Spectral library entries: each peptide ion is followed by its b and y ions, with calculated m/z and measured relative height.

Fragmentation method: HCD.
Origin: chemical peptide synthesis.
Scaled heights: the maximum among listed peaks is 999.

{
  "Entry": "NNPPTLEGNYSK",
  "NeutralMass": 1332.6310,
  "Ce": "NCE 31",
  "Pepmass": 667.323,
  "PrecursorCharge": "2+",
  "mz": [147.113,229.093,234.145,326.146,349.161,397.208,405.703,456.227,504.753,511.251,524.246,553.280,568.273,637.330,697.315,766.373,810.399,911.447,937.437,1008.500,1105.552],
  "RelativeIntensity": [103,328,76,79,3,31,2,1,139,10,5,999,103,9,86,4,67,85,2,305,273],
  "annotation": ["y1","b2","y2","b3","y6^2+","y3","y7^2+","y8^2+","y9^2+","y4","b5","y10^2+","y5","b6","y6","b7","y7","y8","b9","y9","y10"]
}

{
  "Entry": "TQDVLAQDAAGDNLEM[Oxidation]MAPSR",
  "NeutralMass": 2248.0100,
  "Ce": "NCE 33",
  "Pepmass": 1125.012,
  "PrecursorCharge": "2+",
  "mz": [175.119,230.114,345.140,359.204,430.241,561.281,837.359,1236.535,1307.572],
  "RelativeIntensity": [462,390,999,761,280,192,215,360,272],
  "annotation": ["y1","b2","b3","y3","y4","y5","y7","y11","y12"]
}

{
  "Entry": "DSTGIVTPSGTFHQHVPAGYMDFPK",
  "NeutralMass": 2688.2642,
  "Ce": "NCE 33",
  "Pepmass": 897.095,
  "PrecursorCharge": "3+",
  "mz": [147.113,203.066,244.166,361.135,391.234,474.219,506.261,573.288,637.301,763.864,857.386,928.423,1008.475,1025.476,1058.999,1092.513,1108.533,1124.544,1193.586,1261.603,1389.662,1526.721],
  "RelativeIntensity": [173,77,999,420,270,208,102,44,43,32,59,40,415,696,191,245,167,129,39,140,35,52],
  "annotation": ["y1","b2","y2","b4","y3","b5","y4","b6","y5","y13^2+","y7","y8","y18^2+","y9","y19^2+","b21^2+","y20^2+","y10","y22^2+","y11","y12","y13"]
}